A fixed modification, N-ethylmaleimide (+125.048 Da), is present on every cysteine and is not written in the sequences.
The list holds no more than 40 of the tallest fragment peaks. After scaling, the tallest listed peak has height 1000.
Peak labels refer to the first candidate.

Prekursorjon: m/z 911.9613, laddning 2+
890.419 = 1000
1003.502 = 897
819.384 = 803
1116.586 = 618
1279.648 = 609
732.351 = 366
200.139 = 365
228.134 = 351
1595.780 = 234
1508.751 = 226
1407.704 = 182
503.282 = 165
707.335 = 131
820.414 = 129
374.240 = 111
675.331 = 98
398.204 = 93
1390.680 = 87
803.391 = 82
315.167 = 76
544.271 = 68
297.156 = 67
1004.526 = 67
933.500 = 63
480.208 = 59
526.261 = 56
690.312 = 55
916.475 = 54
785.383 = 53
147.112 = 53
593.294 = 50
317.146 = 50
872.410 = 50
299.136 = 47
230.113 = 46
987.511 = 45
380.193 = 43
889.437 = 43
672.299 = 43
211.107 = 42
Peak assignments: 147.11 y1 +K, 374.24 y4 +GGI, 503.28 y5 +E, 675.33 y7 +GD, 732.35 y8 +G, 819.38 y9 +S, 890.42 y10 +A, 1003.50 y11 +L, 1116.59 y12 +L, 1279.65 y13 +Y, 1407.70 y14 +Q, 1508.75 y15 +T, 1595.78 y16 +S, 228.13 b2 +NL, 315.17 b3 +S, 544.27 b5 +TQ, 707.34 b6 +Y, 820.41 b7 +L, 933.50 b8 +L, 1004.53 b9 +A, 872.41 y10-H2O, 1390.68 y14-NH3, 211.11 b2-NH3, 297.16 b3-H2O, 398.20 b4-H2O, 526.26 b5-H2O, 690.31 b6-NH3, 803.39 b7-NH3, 916.48 b8-NH3, 987.51 b9-NH3, 200.14 a2, 230.11 TQ internal, 299.14 STQ-H2O internal, 317.15 STQ internal, 480.21 STQY internal
Ranking: {"NLSTQYLLASGGDEGGIK": "near certain, 99%"}
PTMs: none; Chemical formula: C78H127N21O29; Mass error: -1.5 ppm; Backbone bonds with an ion: 13 of 17; Residues the ladder does not order: N1-L2, G12-D13, G15-I17

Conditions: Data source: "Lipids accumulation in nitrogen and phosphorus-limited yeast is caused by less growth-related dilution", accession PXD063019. Species in the dataset: Yarrowia lipolytica and Rhodotorula toruloides. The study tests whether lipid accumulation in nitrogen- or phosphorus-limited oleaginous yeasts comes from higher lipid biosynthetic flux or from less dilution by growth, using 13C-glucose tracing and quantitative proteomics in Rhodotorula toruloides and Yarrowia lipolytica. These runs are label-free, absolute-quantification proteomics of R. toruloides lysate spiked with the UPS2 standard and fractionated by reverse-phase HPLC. Sample conditions: strain: IFO0880; material: cells; method: label-free data-dependent acquisition, Orbitrap Fusion Lumos. Digested with trypsin. MS/MS fragmentation: HCD.